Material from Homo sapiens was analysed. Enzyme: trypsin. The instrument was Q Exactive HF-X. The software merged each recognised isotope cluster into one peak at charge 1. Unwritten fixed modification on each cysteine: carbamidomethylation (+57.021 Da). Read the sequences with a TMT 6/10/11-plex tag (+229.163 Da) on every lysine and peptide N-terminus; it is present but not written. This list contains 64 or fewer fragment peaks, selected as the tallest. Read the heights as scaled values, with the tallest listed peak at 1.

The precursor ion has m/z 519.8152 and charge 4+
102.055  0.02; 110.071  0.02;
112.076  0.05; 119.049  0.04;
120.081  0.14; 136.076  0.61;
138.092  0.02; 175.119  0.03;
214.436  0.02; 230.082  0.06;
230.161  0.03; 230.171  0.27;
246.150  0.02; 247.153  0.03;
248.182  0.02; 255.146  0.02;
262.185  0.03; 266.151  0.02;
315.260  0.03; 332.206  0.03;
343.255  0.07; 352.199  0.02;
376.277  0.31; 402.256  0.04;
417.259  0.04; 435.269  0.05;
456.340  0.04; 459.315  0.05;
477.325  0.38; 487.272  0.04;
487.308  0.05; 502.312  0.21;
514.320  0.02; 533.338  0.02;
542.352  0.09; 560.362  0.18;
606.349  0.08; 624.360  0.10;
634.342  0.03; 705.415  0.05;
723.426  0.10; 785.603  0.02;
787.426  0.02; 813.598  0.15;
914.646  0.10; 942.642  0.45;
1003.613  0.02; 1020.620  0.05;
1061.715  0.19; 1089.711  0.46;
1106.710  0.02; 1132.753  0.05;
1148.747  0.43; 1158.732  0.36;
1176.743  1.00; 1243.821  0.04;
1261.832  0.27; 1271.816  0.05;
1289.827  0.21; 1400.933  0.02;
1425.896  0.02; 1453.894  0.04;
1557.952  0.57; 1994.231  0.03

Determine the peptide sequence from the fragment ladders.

In neutral form, the 4+ precursor at m/z 519.8152 has a mass of 2075.232 Da.

y ladder as read from the C-terminus, with water plus a proton (19.018) as the base:
y1 376.277: +357.259 = K(+229.16)
y2 477.325: +101.048 = T
y3 624.360: +147.035 = M(+15.99)
y4 787.426: +163.066 = Y
The whole peptide (MH+) lies 1288.81 above the last y ion, matching a gap that this step does not resolve

b ladder from the N-terminus, baseline proton = 1.007:
b1 343.255: +342.248 = L/I with the terminal +229.16
b2 456.340: +113.085 = L/I
b3 813.598: +357.258 = K(+229.16)
b4 942.642: +129.044 = E
b5 1089.711: +147.069 = F
b6 1176.743: +87.032 = S
b7 1289.827: +113.084 = L/I

The matched sequence, LIKEFSIYM[Oxidation]TK, has a theoretical mass of 2075.231 Da. The ladders do not distinguish L from I.

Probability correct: 99%
Fragment matches: 376.277 y1, 477.325 y2, 624.360 y3, 787.426 y4, 343.255 b1, 456.340 b2, 813.598 b3, 942.642 b4, 1089.711 b5, 1176.743 b6, 1289.827 b7, 459.315 y2-H2O, 230.161 y2-H2O(2+), 560.362 y3-CH4SO, 606.349 y3-H2O, 723.426 y4-CH4SO, 1158.732 b6-H2O, 1271.816 b7-H2O, 315.260 a1, 785.603 a3, 914.646 a4, 1061.715 a5, 1148.747 a6, 1261.832 a7, 487.308 internal KE, 102.055 imm(E), 120.081 imm(F), 136.076 imm(Y), 230.171 intact tag